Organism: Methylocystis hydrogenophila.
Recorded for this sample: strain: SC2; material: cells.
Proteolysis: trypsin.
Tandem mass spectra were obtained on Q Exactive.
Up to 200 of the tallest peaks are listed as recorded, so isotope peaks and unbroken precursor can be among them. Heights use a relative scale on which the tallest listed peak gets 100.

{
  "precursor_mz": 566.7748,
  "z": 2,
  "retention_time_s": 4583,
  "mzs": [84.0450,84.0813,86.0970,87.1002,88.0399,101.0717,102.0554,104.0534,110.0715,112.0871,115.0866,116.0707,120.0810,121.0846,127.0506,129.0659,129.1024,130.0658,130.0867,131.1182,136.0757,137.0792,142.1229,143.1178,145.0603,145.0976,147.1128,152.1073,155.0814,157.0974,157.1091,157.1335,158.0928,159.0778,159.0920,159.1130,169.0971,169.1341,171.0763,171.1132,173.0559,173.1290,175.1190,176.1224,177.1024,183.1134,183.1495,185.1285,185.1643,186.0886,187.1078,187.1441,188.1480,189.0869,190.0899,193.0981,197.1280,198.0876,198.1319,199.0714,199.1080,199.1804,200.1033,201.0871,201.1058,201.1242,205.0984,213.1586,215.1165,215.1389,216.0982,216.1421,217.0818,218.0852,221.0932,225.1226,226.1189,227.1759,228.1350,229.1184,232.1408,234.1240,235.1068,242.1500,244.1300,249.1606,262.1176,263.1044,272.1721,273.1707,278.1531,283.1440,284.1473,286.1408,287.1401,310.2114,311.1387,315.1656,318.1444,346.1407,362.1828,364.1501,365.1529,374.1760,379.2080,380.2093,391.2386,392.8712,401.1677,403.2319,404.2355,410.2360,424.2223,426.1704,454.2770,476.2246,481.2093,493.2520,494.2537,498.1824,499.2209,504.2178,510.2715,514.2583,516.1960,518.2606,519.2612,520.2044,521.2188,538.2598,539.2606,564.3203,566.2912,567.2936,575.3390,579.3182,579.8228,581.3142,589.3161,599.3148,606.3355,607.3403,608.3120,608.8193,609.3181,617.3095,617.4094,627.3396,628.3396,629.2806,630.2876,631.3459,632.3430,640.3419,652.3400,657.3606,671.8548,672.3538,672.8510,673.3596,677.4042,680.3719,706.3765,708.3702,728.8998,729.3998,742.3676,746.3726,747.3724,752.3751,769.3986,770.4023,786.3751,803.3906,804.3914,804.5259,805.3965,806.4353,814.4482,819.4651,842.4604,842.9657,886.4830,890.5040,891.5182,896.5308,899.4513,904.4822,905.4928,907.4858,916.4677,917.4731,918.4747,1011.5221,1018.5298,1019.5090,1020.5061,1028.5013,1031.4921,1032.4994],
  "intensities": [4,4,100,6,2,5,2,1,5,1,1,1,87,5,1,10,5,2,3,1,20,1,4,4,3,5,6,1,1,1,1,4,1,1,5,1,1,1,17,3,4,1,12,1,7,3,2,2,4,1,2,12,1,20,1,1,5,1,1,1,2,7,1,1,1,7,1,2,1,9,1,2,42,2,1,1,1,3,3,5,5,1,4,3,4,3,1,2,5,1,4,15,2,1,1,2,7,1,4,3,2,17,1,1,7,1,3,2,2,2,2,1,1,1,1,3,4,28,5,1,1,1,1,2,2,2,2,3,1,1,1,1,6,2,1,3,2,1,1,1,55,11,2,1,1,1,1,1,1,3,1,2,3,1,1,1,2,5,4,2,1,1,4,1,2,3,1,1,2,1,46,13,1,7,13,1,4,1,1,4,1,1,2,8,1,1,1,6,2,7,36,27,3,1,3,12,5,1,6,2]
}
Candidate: TDFYLNFGR (secure)
PTMs: none; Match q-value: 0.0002
Peak annotations: [(86.0970, "imm(L/I)"), (87.1002, "imm(L/I) iso1"), (88.0399, "imm(D)"), (112.0871, "imm(R-17)"), (120.0810, "imm(F)"), (121.0846, "imm(F) iso1"), (136.0757, "imm(Y)"), (137.0792, "imm(Y) iso1"), (157.1091, "y1-18"), (158.0928, "y1-17"), (175.1190, "y1"), (176.1224, "y1 iso1"), (177.1024, "internal FG-28"), (189.0869, "a2"), (190.0899, "a2 iso1"), (199.0714, "b2-18"), (205.0984, "internal FG"), (215.1165, "y2-17"), (217.0818, "b2"), (218.0852, "b2 iso1"), (228.1350, "internal LN"), (232.1408, "y2"), (234.1240, "internal NF-28"), (235.1068, "internal DF-28"), (262.1176, "internal NF"), (263.1044, "internal DF"), (283.1440, "internal FY-28"), (284.1473, "internal FY-28 iso1"), (311.1387, "internal FY"), (346.1407, "b3-18"), (362.1828, "y3-17"), (364.1501, "b3"), (365.1529, "b3 iso1"), (379.2080, "y3"), (380.2093, "y3 iso1"), (424.2223, "internal FYL"), (476.2246, "y4-17"), (493.2520, "y4"), (494.2537, "y4 iso1"), (606.3355, "y5"), (607.3403, "y5 iso1"), (752.3751, "y6-17"), (769.3986, "y6"), (770.4023, "y6 iso1"), (916.4677, "y7"), (917.4731, "y7 iso1"), (918.4747, "y7 iso2"), (1031.4921, "y8"), (1032.4994, "y8 iso1")]
Likely interfering peptide: IDGDDLLIMK (2+), giving y1 147.1128, b2 229.1184, y2 278.1531, b3 286.1408, y3 391.2386, b4 401.1677, b5 516.1960, y5 617.4094, b6 629.2806, y8 904.4822, y9 1019.5090